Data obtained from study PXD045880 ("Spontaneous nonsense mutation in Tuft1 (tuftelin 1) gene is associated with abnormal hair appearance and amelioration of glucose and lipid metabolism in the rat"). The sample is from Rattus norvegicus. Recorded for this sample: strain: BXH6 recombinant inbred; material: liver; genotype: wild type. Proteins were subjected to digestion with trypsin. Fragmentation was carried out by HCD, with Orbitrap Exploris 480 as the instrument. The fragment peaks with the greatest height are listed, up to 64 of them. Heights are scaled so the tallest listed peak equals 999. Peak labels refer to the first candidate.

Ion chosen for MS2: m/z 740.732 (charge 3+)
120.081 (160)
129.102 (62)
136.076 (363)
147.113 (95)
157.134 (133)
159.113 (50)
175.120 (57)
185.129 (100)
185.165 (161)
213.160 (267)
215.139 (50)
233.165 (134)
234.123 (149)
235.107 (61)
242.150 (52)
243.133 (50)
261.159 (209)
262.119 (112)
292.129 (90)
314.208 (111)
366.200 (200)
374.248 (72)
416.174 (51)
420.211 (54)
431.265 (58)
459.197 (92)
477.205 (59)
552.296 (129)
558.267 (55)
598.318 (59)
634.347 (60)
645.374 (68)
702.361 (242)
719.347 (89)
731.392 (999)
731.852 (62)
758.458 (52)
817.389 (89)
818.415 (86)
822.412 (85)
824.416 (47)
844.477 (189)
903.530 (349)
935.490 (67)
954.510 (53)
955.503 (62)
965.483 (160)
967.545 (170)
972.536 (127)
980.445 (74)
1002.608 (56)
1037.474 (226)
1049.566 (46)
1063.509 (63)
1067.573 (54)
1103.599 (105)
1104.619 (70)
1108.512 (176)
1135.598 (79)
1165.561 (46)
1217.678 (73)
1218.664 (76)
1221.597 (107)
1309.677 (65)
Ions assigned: {"147.113": "y1+", "731.392": "y7+", "366.200": "y7++", "844.477": "y8+", "972.536": "y9+", "1135.598": "y10+", "213.160": "b2+", "314.208": "b3+", "129.102": "y1-H2O+", "955.503": "y9-NH3+", "1067.573": "b11-H2O+", "185.165": "a2+", "598.318": "int. PASTLQ", "136.076": "imm(Y)"}
Possible sequences:
- VLTPASTLQSSYQIPSEASIK (0.90)
Formula: C98H162N24O34
Monoisotopic mass: 2219.1685 Da
Backbone bonds with an ion: 7 of 20
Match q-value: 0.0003
Observed mass: 2219.174 Da